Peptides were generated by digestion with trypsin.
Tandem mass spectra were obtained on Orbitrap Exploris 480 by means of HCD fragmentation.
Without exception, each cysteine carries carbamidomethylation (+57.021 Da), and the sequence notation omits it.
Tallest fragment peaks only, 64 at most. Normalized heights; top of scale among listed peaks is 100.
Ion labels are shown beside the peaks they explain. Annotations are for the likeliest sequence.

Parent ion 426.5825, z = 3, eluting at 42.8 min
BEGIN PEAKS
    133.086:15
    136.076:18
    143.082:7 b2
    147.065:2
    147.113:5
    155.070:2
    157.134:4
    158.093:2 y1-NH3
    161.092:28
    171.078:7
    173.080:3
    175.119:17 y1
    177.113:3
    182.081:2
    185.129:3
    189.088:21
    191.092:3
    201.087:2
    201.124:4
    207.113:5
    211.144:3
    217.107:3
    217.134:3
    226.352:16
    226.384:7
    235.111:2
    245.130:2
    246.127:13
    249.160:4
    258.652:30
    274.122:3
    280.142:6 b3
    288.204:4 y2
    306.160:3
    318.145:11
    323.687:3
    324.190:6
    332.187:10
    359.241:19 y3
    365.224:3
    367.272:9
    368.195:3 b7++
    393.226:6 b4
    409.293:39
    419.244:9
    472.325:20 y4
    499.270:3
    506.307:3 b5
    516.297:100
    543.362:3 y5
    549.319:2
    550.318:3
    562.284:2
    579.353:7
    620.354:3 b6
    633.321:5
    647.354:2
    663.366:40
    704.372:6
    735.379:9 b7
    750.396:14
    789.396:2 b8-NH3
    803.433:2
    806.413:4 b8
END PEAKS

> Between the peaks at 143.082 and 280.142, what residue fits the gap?
Subtraction gives 137.060, which matches the residue mass of histidine (H) (137.059).

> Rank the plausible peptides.
AAHLLNDALAIR (0.99)

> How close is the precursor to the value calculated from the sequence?
Against the calculated m/z of 426.5823, the error is +0.4 ppm.